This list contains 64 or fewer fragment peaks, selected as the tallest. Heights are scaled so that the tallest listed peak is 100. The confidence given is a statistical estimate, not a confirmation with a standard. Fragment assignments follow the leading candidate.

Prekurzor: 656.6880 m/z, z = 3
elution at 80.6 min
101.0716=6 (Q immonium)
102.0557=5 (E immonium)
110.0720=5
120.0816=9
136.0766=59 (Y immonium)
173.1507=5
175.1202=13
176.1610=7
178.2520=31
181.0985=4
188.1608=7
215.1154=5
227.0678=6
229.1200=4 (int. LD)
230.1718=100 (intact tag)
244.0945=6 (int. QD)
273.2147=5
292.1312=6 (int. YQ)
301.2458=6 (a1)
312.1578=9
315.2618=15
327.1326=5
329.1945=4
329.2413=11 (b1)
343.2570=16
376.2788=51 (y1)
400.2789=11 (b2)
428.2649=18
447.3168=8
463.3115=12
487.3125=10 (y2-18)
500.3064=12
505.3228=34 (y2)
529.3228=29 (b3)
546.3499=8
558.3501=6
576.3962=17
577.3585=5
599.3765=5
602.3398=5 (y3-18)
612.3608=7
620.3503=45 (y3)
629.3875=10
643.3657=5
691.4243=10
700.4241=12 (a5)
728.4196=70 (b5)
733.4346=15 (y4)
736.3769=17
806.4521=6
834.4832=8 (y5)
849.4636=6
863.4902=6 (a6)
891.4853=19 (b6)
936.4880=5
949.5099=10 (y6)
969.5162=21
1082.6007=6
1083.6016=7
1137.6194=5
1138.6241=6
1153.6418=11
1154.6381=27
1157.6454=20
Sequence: (+229.16)-VAEQAYQDTLDEK(+229.16) [confident, 99%]
Error: +8.5 ppm
Intensity explained: 57%
Cleavages seen: 11 of 12
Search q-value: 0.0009
Source protein: Hydrogenase (NiFe) small subunit HydA (Dhaf_2743, B8FWF7)
Species: Desulfitobacterium hafniense
Precursor neutral mass: 1967.042 Da
Cleavage: one end was not made by the enzyme

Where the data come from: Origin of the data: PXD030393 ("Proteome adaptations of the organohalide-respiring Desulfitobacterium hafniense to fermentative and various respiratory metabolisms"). The sample analysed here came from Desulfitobacterium hafniense DCB-2. Sample details: strain: DCB-2; material: cells; extract: OFF-Gel peptide fraction; fraction: 01. The protease used was trypsin. MS2 spectra: HCD, acquired on Orbitrap Fusion Lumos.